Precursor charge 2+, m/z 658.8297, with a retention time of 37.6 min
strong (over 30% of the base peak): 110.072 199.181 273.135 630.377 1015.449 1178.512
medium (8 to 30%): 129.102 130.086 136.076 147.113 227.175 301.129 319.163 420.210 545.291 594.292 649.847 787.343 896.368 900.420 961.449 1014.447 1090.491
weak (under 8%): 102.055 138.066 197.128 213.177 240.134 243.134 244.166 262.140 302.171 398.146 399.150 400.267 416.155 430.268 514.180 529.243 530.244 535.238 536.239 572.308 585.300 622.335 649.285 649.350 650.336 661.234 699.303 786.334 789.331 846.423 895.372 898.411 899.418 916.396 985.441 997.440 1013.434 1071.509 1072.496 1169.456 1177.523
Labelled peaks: 102.055 -> Imm-E, 199.181 -> a2, 227.175 -> b2, 302.171 -> y3, 430.268 -> y4, 846.423 -> y8, 961.449 -> y9, 1090.491 -> y10
Peptide call: IIEN[+0.9840]GETEKPVS
Confidence: 65%
Neutral mass: 1315.645 Da

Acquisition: Source species: Mus musculus. Conditions of this sample: strain: C57BL/10J; extract: SDS lysate, MED FASP LysC and trypsin digest. The enzyme used for digestion was trypsin. The mass spectrometer used was Q Exactive HF, with HCD as the fragmentation method.